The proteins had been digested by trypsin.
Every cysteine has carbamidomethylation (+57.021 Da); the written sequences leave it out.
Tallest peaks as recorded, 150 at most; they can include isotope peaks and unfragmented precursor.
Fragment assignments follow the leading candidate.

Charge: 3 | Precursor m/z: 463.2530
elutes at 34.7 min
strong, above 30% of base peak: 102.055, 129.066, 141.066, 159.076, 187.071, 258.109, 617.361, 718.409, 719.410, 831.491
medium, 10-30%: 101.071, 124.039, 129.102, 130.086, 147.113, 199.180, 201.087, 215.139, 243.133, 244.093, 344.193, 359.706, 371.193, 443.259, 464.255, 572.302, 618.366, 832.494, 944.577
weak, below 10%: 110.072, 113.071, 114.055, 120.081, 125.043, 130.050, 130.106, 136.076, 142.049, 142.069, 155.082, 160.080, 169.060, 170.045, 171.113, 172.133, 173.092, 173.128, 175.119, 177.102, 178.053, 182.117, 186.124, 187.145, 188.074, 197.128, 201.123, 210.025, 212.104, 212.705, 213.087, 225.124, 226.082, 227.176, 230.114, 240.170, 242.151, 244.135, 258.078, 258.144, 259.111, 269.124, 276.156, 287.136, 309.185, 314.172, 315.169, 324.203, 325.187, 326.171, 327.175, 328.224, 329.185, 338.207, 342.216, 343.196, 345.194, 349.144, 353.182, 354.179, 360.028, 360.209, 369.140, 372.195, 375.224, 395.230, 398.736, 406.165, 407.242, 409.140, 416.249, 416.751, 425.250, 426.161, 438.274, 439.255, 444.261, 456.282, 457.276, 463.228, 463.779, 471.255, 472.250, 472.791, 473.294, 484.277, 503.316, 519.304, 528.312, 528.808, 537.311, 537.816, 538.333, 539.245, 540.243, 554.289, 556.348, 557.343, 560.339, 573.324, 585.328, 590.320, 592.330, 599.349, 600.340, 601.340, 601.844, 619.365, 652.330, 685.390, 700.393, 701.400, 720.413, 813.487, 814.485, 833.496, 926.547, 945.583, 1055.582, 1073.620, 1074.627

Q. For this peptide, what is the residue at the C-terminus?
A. Lysine, K.

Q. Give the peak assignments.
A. y1 147.11, y2 276.16, y3 375.22, y4 503.32, y5 560.34, y6 617.36, y6^2 309.19, y7 718.41, y7^2 359.71, y8 831.49, y8^2 416.25, y9 944.58, y9^2 472.79, y10 1073.62, y10^2 537.31, y12^2 601.34, b2 187.07, b3 244.09, y1-H2O 129.10, y1-NH3 130.09, y2-H2O 258.14, y6-H2O 599.35, y6-NH3 600.34, y7-H2O 700.39, y8-H2O 813.49, y8-H2O^2 407.24, y10-H2O^2 528.31, b2-H2O 169.06, b3-H2O 226.08, b5-H2O 426.16, b6-H2O 539.25, b7-H2O 652.33, a2 159.08, GA-CO internal 101.07, GA internal 129.07, AE-CO internal 173.09, GK internal 186.12, LT-CO internal 187.15, LT-H2O internal 197.13, LL-CO internal 199.18, AE internal 201.09, LT internal 215.14, EL-H2O internal 225.12, LL internal 227.18, EL internal 243.13, EGA internal 258.11, AEL internal 314.17, LLT internal 328.22, GGKV internal 342.22, TGGK internal 344.19, GAEL internal 371.19, E immonium 102.06, y1-H2O M+1 130.11, a2 M+1 160.08, b2 M+1 188.07, EL internal M+1 244.14, EGA internal M+1 259.11, TGGK internal M+1 345.19, y7^2 M+1 360.21, GAEL internal M+1 372.20, y8^2 M+1 416.75, y9^2 M+1 473.29, y10^2 M+1 537.82, y12^2 M+1 601.84, y6 M+1 618.37, y6 M+2 619.37, y7-H2O M+1 701.40, y7 M+1 719.41, y7 M+2 720.41, y8-H2O M+1 814.49, y8 M+1 832.49, y8 M+2 833.50, y9 M+1 945.58, y10 M+1 1074.63

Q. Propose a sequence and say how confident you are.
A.
#1 GEGAELLTGGKVEK (0.99)

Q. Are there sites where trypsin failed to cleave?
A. Yes; the enzyme missed 1, after K11.

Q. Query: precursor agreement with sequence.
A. The calculated m/z is 463.2524, so the error is +1.2 ppm.

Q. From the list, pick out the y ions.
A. y1, y2, y3, y4, y5, y6, y7, y8, y9, y10 and y12.